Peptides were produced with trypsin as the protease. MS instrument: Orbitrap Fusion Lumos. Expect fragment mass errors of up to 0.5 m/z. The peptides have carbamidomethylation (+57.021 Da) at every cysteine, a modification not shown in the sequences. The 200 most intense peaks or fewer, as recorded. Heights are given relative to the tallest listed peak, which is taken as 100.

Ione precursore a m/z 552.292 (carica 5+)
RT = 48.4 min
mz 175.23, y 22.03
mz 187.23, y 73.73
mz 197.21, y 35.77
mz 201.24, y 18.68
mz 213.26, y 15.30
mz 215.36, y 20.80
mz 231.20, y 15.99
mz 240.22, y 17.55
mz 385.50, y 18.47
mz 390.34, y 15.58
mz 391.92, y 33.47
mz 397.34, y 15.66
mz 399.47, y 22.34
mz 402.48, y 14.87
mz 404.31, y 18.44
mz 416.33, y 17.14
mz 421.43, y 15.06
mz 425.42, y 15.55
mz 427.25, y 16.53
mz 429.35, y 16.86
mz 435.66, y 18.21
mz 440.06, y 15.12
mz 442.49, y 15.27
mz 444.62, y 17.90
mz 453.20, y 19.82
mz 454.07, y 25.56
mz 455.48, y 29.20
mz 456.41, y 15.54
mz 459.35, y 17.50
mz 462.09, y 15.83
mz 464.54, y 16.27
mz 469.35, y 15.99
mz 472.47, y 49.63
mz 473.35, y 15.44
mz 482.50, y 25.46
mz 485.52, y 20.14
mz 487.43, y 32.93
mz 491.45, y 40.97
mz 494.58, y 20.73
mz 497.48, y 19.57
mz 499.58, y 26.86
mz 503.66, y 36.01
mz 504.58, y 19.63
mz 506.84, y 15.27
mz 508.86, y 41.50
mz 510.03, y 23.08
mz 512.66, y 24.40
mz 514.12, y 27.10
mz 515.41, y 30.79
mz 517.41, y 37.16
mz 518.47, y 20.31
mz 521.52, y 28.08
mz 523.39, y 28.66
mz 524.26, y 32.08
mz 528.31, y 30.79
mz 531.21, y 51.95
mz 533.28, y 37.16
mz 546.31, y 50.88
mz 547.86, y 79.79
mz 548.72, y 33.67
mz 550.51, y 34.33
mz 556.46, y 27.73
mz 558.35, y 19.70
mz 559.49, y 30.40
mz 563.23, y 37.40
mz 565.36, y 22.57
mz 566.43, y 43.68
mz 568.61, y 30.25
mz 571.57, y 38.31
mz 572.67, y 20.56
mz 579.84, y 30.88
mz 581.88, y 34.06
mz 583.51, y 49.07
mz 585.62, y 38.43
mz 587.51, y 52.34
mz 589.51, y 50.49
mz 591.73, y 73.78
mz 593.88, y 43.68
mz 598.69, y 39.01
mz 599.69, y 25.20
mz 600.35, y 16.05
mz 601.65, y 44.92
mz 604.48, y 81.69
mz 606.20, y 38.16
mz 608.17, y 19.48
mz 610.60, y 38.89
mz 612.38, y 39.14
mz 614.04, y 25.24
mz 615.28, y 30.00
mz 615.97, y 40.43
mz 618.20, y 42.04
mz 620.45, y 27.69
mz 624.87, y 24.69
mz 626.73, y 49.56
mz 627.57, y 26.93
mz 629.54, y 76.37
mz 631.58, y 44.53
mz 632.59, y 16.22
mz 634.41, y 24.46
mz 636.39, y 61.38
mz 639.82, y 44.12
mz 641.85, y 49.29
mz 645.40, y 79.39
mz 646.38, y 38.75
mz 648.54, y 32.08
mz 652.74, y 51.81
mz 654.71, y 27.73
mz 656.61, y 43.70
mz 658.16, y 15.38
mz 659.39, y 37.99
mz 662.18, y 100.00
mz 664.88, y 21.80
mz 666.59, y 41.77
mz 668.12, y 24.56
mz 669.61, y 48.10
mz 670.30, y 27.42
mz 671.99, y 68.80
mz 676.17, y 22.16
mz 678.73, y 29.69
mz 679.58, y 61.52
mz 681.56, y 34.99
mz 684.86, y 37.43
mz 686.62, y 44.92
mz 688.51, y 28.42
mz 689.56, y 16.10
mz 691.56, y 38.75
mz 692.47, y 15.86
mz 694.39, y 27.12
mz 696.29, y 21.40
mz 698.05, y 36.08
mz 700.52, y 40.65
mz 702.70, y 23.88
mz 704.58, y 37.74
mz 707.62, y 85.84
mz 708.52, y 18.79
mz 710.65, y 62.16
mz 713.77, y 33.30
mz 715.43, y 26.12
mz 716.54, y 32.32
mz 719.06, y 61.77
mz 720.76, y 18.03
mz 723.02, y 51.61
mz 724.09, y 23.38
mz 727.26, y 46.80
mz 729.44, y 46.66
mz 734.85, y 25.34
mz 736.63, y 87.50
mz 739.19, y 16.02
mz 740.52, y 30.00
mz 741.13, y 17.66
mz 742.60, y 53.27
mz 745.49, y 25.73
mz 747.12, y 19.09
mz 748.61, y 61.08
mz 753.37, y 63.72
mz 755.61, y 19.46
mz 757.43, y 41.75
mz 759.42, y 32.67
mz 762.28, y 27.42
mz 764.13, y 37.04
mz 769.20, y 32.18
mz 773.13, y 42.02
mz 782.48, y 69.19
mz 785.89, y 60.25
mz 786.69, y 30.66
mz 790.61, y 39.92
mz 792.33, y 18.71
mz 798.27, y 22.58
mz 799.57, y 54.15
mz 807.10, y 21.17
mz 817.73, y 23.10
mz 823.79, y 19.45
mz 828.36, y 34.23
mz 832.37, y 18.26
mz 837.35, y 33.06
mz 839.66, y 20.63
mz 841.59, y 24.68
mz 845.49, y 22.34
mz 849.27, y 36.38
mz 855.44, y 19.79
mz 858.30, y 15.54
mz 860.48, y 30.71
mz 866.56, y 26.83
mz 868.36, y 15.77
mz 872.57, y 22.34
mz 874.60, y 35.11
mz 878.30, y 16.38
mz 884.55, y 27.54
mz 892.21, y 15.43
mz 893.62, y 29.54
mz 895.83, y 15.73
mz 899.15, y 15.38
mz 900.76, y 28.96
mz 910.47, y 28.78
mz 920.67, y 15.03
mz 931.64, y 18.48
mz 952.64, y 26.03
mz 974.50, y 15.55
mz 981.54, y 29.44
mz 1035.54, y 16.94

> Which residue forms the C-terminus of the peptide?
R, that is, arginine.

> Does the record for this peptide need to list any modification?
None.

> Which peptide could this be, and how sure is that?
* TLSSKVEDLSTCNDLIAKHGTALQR (very high, 99%)

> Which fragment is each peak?
662.18 is y12^2+ | 645.40 is y6 | 187.23 is a2 | 782.48 is y7 | 719.06 is y13^2+ | 646.38 is y6 isotope | 517.41 is b5 | 487.43 is y4 or b9^2+ | 860.48 is b8 | 981.54 is y9 | 910.47 is y8 | 745.49 is b7 | 175.23 is y1 | 416.33 is y3

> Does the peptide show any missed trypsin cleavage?
Missed cleavage count: 2; located after K5 and K18.

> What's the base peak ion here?
m/z 662.18 represents y12^2+, namely the last 12 residues (DLIAKHGTALQR), charge 2+.

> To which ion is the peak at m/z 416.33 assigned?
The peak at m/z 416.33 is y3: the last 3 residues (LQR), charge 1+.

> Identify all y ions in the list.
y1, y3, y6, y7, y8, y9, y12 and y13.